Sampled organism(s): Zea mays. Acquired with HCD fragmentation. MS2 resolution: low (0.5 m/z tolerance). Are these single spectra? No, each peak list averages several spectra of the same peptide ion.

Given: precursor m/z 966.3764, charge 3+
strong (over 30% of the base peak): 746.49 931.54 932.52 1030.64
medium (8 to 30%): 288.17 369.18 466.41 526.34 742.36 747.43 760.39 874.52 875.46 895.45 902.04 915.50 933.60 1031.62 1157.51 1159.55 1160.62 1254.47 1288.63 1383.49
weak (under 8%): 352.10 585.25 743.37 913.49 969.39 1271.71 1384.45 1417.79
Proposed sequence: RS(ph)EEEEESS(ph)EEQEEVGQGYHTIR
P(correct): 40%
Alternative assignments: RS(ph)EEEEES(ph)SEEQEEVGQGYHTIR [35%]; RSEEEEES(ph)S(ph)EEQEEVGQGYHTIR [25%]
These differ only in where the modification sits.
Fragment ions (top candidate): [(288.17, "y2+"), (526.34, "y4+"), (746.49, "y6+"), (874.52, "y7+"), (931.54, "y8+"), (466.41, "y8++"), (1030.64, "y9+"), (1159.55, "y10+"), (1288.63, "y11+"), (969.39, "b7+"), (913.49, "y8-H2O+"), (1271.71, "y11-NH3+"), (742.36, "b6-H3PO4+"), (1254.47, "b10-H3PO4+"), (1383.49, "b11-H3PO4+"), (743.37, "b6-H3PO4+ isotope"), (747.43, "y6+ isotope"), (875.46, "y7+ isotope"), (932.52, "y8+ isotope"), (1031.62, "y9+ isotope"), (1160.62, "y10+ isotope"), (1384.45, "b11-H3PO4+ isotope")]